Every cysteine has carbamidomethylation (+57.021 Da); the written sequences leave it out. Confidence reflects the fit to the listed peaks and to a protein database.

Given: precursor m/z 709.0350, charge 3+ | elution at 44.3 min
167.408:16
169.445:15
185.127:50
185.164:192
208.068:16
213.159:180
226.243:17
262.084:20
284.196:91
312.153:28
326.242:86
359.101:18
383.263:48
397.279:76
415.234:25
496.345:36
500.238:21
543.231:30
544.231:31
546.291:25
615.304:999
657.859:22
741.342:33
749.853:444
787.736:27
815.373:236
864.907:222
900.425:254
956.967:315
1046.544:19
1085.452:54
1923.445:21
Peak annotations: 615.30 [y11++], 749.85 [y14++], 956.97 [y18++], 900.43 [y17++], 815.37 [y15++], 864.91 [y16++], 185.16 [a2+], 213.16 [b2+], 284.20 [int VLA], 326.24 [b3+], 397.28 [b4+], 185.13 [int LA], 383.26 [int VLAV], 496.35 [b5+], 741.34 [y14-NH3++], 415.23 [int LAVM]
Potential peptides:
#1 IVLAVMPGDPGRDAAVEQMR [good]
Calculated monoisotopic mass: 2124.0820 Da
Intensity explained: 90%
Backbone bonds with an ion: 6 of 19
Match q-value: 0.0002
Protein match: Decaprenylphosphoryl-2-keto-beta-D-erythro-pentose reductase (dprE2, A0R610)
Position in protein: 37-56

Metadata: Sample: Mycolicibacterium smegmatis. Proteins were digested with trypsin. Mass spectrometer Orbitrap Fusion Lumos, fragmentation HCD.